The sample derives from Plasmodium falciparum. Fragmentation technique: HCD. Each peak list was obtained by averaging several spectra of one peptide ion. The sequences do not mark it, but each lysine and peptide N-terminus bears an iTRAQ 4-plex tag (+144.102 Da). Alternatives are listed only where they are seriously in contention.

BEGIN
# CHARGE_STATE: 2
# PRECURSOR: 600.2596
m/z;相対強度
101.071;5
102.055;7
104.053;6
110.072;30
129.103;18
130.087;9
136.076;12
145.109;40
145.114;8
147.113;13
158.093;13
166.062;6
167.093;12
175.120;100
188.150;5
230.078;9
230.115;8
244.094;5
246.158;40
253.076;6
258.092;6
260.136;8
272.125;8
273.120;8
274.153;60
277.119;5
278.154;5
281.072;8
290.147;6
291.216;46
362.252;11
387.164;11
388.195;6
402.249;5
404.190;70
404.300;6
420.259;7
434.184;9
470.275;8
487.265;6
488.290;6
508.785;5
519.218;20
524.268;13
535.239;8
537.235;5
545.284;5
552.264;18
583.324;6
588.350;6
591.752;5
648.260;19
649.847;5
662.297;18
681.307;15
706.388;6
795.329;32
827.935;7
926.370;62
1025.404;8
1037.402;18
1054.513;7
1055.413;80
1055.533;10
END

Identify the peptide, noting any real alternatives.
EMFEDNDR
Posterior probability: 99%
Alternatives: none close

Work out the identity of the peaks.
y1 = 175.120 | y3 = 404.190 | y7 = 926.370 | b1 = 274.153 | whole tag = 145.109 | a1 = 246.158 | y6 = 795.329 | y4 = 519.218 | y5 = 648.260 | b3 = 552.264 | b4 = 681.307 | y1-NH3 = 158.093 | a3 = 524.268 | y3-NH3 = 387.164 | DN internal = 230.078 | y2-NH3 = 273.120 | b7 = 1025.404 | Imm-E = 102.055 | Imm-M = 104.053 | y2 = 290.147 | prec-NH3++ = 591.752 | FE internal = 277.119

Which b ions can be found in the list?
b1, b3, b4 and b7.

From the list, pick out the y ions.
y1, y2, y3, y4, y5, y6 and y7.

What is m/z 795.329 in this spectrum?
The peak at m/z 795.329 belongs to y6, i.e. the last 6 residues (FEDNDR), charge 1+.